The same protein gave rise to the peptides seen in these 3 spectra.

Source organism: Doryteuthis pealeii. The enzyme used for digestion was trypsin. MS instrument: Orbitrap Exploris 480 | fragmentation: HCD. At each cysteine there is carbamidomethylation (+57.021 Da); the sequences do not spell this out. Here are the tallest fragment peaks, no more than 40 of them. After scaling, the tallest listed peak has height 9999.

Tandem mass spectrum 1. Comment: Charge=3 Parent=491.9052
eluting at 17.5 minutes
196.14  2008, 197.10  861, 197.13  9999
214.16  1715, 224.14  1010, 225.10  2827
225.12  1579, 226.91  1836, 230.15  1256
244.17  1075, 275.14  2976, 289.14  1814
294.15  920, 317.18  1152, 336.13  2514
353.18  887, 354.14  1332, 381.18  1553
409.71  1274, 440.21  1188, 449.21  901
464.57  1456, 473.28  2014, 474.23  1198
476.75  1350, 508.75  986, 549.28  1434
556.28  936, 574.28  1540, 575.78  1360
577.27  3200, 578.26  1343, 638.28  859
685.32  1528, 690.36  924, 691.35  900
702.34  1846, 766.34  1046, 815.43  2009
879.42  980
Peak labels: 294.15 y2 +M(ox)K | 381.18 y3 +S | 638.28 y5 +EQ | 766.34 y6 +Q | 879.42 y7 +L | 440.21 y7++ | 508.75 y8++ +H | 230.15 y2-CH4SO | 317.18 y3-CH4SO | 574.28 y5-CH4SO | 702.34 y6-CH4SO | 815.43 y7-CH4SO | 476.75 y8-CH4SO++ | 224.14 b2-H2O | 225.12 b2-NH3 | 353.18 b3-H2O | 577.27 b5-H2O | 578.26 b5-NH3 | 289.14 b5-H2O++ | 690.36 b6-H2O | 691.35 b6-NH3 | 409.71 b7-H2O++ | 474.23 b8-H2O++ | 214.16 a2 | 336.13 internal ESH-H2O | 354.14 internal ESH
Assignment: QLESHLQEQSM(ox)K (firm, 99%)

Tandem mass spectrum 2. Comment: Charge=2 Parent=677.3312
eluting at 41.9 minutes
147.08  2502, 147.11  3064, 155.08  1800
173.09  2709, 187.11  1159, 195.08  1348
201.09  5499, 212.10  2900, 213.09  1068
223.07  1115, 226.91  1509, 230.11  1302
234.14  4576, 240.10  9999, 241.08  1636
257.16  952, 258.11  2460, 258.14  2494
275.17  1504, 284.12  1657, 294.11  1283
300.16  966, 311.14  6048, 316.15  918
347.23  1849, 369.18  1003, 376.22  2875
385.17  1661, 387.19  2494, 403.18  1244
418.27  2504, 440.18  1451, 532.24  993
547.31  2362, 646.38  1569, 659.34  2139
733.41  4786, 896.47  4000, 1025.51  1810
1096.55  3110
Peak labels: 147.11 y1 +K | 234.14 y2 +S | 347.23 y3 +I | 418.27 y4 +A | 547.31 y5 +E | 646.38 y6 +V | 733.41 y7 +S | 896.47 y8 +Y | 1025.51 y9 +E | 1096.55 y10 +A | 258.11 b2 +EQ | 240.10 b2-H2O | 241.08 b2-NH3 | 311.14 b3-H2O | 440.18 b4-H2O | 230.11 a2 | 173.09 internal AE-CO | 187.11 internal SV | 201.09 internal AE | 300.16 internal VEA | 316.15 internal SVE | 387.19 internal SVEA
Assignment: EQAEYSVEAISK (firm, 99%)

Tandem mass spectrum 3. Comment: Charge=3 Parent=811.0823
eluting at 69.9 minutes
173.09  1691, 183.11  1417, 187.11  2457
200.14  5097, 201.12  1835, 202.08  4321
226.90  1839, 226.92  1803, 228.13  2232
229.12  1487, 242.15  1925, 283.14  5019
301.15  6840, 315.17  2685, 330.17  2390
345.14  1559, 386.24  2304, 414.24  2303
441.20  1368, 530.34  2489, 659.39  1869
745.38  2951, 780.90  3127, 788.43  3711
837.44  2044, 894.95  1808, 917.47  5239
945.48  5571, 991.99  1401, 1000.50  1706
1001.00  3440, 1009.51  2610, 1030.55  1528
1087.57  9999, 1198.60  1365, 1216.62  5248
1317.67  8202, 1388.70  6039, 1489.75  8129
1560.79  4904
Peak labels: 530.34 y4 | 788.43 y6 +EE | 917.47 y7 +E | 1030.55 y8 +L | 1087.57 y9 +G | 1216.62 y10 +E | 1317.67 y11 +T | 1388.70 y12 +A | 1489.75 y13 +T | 745.38 y13++ | 1560.79 y14 +A | 780.90 y14++ | 837.44 y15++ +L | 894.95 y16++ +D | 945.48 y17++ +T | 1009.51 y18++ +Q | 187.11 b2 +VS | 301.15 b3 +N | 414.24 b4 +L | 200.14 y3-NH3++ | 1000.50 y18-H2O++ | 1001.00 y18-NH3++ | 283.14 b3-H2O | 1198.60 b12-NH3 | 386.24 a4 | 173.09 internal AT | 201.12 internal DL-CO | 202.08 internal SN | 228.13 internal NL | 229.12 internal DL | 242.15 internal LQ | 315.17 internal SNL | 330.17 internal TDL | 345.14 internal QTD
Assignment: VSNLQTDLATATEGLEEENRLK (firm, 99%)

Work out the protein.
Non-muscle myosin II heavy chain (Q8SWQ7).